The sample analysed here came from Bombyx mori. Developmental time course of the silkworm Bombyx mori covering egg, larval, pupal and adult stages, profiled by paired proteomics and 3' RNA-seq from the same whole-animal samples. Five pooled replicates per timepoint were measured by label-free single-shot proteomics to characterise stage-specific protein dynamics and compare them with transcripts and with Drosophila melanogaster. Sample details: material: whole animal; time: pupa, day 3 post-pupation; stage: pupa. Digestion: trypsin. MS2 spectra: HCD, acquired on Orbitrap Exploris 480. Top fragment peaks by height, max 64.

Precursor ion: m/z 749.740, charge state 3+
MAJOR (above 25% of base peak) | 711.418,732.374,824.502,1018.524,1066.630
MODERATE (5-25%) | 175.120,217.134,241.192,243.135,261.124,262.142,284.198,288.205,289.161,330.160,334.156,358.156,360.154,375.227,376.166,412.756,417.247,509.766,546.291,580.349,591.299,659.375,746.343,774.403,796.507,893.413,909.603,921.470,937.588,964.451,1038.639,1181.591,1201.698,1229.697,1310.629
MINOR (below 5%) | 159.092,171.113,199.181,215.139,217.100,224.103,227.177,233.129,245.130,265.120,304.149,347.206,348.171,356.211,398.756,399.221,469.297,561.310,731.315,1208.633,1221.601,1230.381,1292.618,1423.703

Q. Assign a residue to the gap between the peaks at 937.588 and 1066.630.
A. The difference is 129.042, which corresponds to glutamate (E), residue mass 129.043.

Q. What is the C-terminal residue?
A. R (arginine).

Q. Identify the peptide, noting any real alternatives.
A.
  VRVPTTGIIEYPFDLEEIR | confident, 99%

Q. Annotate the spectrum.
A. y1 at 175.120; y2 at 288.205; y3 at 417.247; y4 at 546.291; y5 at 659.375; y6 at 774.403; y7 at 921.470; y8 at 1018.524; y8(2+) at 509.766; y9 at 1181.591; y9(2+) at 591.299; y10 at 1310.629; y11 at 1423.703; b7 at 711.418; b7(2+) at 356.211; b8 at 824.502; b8(2+) at 412.756; b9 at 937.588; b9(2+) at 469.297; b10 at 1066.630; b11 at 1229.697; y10-H2O at 1292.618; b7-H2O(2+) at 347.206; a8 at 796.507; a10 at 1038.639; a11 at 1201.698; internal-GI at 171.113; internal-II-CO at 199.181; internal-IE-CO at 215.139; internal-PF-CO at 217.134; internal-II at 227.177; internal-YP-CO at 233.129; internal-IE at 243.135; internal-PF at 245.130; internal-YP at 261.124; internal-GII at 284.198; internal-PFD at 360.154

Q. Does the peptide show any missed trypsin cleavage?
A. No cut occurred after R2, so the count is 1.